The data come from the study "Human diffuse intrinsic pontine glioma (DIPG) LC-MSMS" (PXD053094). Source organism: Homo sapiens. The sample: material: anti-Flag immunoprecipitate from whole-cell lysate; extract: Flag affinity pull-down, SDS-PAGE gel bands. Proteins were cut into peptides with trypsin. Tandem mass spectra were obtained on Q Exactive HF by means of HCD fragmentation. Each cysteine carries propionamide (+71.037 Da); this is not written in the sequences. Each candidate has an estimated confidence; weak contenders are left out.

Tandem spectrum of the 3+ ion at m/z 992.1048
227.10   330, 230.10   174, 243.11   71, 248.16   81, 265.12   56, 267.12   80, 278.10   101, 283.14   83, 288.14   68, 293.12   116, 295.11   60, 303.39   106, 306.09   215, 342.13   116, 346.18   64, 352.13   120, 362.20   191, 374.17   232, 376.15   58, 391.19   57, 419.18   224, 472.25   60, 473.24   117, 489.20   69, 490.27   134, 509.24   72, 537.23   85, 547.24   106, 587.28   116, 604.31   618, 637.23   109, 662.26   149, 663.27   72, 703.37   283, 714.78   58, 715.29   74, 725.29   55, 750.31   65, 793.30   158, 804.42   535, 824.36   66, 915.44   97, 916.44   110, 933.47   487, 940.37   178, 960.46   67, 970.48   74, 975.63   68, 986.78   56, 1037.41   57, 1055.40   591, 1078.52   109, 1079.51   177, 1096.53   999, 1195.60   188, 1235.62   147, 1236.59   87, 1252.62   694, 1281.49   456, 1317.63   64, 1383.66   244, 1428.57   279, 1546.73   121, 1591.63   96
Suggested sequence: CMIQDMFDPEFYMGVYETVNQNTK, probability 99%
Mass error: +7.8 ppm | Protein: Mini-chromosome maintenance complex-binding protein (MCMBP, Q9BTE3) | Taxon: Homo sapiens | Precursor neutral mass: 2973.293 Da
What each peak is: y2+ 248.16; y3+ 362.20; y4+ 490.27; y5+ 604.31; y6+ 703.37; y7+ 804.42; y8+ 933.47; y9+ 1096.53; y10+ 1195.60; y11+ 1252.62; y12+ 1383.66; y13+ 1546.73; y16++ 960.46; b2+ 306.09; b3+ 419.18; b4+ 547.24; b5+ 662.26; b6+ 793.30; b7+ 940.37; b8+ 1055.40; b10+ 1281.49; b11+ 1428.57; b12+ 1591.63; y4-H2O+ 472.25; y4-NH3+ 473.24; y5-NH3+ 587.28; y8-H2O+ 915.44; y8-NH3+ 916.44; y9-H2O+ 1078.52; y9-NH3+ 1079.51; a2+ 278.10; a3+ 391.19; int. PE 227.10; int. NQ 243.11; int. YE-CO 265.12; int. YM-CO 267.12; int. MGV 288.14; int. YE 293.12; int. YM 295.11; int. DPE 342.13; int. YMG 352.13; int. PEF 374.17; int. FDPE 489.20; int. PEFY 537.23; int. PEFYMG 725.29